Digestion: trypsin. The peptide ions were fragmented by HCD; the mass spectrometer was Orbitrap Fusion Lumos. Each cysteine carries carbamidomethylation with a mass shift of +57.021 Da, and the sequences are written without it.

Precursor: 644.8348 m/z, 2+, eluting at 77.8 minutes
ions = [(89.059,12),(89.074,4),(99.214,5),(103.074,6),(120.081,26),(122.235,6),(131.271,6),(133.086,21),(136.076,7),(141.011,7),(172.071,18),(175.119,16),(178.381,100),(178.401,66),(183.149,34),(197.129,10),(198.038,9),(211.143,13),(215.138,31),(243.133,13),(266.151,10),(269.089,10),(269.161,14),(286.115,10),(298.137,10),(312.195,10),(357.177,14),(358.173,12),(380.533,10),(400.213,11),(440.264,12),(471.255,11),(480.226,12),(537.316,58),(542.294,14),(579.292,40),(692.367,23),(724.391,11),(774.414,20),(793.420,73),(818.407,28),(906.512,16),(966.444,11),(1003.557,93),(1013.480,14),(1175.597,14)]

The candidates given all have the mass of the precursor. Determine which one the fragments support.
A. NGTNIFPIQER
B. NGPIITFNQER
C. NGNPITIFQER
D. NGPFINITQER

C, which is NGNPITIFQER.

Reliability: almost certain, 99%
Explained peaks: 175.119 [y1], 579.292 [y4], 692.367 [y5], 793.420 [y6], 906.512 [y7], 1003.557 [y8], 172.071 [b2], 286.115 [b3], 269.089 [b3-NH3], 312.195 [int(PIT)], 120.081 [imm F]